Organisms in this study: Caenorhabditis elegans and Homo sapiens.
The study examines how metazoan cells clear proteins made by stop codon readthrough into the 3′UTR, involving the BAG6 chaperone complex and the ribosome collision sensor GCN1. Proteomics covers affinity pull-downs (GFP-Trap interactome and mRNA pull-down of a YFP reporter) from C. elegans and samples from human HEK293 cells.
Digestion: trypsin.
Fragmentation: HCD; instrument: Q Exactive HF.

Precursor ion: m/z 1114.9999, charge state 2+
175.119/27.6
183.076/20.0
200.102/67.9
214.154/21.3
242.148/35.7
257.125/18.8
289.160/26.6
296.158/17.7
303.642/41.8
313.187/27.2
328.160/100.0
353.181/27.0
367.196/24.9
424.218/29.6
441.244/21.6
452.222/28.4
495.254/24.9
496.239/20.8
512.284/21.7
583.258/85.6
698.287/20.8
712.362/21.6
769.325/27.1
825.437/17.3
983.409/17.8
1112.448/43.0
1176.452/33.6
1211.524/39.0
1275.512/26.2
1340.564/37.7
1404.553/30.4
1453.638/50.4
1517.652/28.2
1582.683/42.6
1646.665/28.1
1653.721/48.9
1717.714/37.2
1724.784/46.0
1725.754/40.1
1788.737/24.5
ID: AQQLAAELEVEM[Oxidation]MADMYNR - weak or AQQLAAELEVEMM[Oxidation]ADMYNR - weak
Measured neutral mass: 2227.985 Da
Assigned peaks for the leading candidate: {"175.119": "y1", "183.076": "b2-NH3", "200.102": "b2", "214.154": "QL-CO internal", "242.148": "QL internal", "257.125": "QQ internal", "289.160": "y2", "313.187": "QLA internal", "328.160": "b3", "424.218": "b4-NH3", "441.244": "b4", "452.222": "y3", "495.254": "b5-NH3", "512.284": "b5", "583.258": "y4", "698.287": "y5", "712.362": "b7", "769.325": "y6", "825.437": "b8", "983.409": "y8-CH4SO", "1112.448": "y9-CH4SO", "1176.452": "y9", "1275.512": "y10", "1404.553": "y11", "1453.638": "y12-CH4SO", "1517.652": "y12", "1582.683": "y13-CH4SO", "1646.665": "y13", "1653.721": "y14-CH4SO", "1717.714": "y14", "1788.737": "y15"}